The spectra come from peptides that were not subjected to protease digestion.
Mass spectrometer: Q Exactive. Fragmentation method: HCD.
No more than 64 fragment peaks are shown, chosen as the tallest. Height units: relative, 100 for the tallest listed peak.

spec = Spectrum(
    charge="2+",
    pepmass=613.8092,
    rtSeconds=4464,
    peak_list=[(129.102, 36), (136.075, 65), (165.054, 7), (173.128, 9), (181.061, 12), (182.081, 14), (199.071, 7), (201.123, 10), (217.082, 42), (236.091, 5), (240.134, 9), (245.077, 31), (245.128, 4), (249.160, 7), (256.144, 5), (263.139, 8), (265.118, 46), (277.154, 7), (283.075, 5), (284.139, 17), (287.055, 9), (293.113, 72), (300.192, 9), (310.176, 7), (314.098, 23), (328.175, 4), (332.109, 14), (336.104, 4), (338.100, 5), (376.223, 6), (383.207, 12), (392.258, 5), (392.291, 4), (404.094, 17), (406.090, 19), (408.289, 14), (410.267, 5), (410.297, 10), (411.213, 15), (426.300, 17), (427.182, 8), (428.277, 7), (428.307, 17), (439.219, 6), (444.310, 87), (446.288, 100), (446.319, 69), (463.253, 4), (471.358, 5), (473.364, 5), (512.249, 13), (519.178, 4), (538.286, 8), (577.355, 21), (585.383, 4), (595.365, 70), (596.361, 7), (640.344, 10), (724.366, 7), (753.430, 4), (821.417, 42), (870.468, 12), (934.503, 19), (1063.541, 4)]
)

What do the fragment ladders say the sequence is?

For precursor m/z 613.8092 and charge 2+: neutral mass 1225.604 Da.

Series: y; read from: C-terminus; start: water plus a proton (19.018):
y1 182.081: +163.063 = Y
y2 310.176: +128.095 = K
y3 439.219: +129.043 = E
y4 538.286: +99.067 = V
y5 724.366: +186.080 = W
y6 821.417: +97.051 = P
y7 934.503: +113.086 = L/I
y8 1063.541: +129.038 = E
What remains between the final y ion and the whole peptide (MH+)? 163.07 = Y

The peptide that matches is YELPWVEKY, with a calculated mass of 1225.602 Da. Telling L from I takes more than these masses.

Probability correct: 0.99
Peak labels: 293.113 is b_2 | 136.075 is Y immonium | 265.118 is a_2 | 821.417 is y_6 | 934.503 is y_7 | 411.213 is y_6++ | 182.081 is y_1 | 512.249 is internal PWVE | 383.207 is internal PWV | 640.344 is internal PWVEK | 538.286 is y_4 | 724.366 is y_5 | 310.176 is y_2 | 439.219 is y_3 | 1063.541 is y_8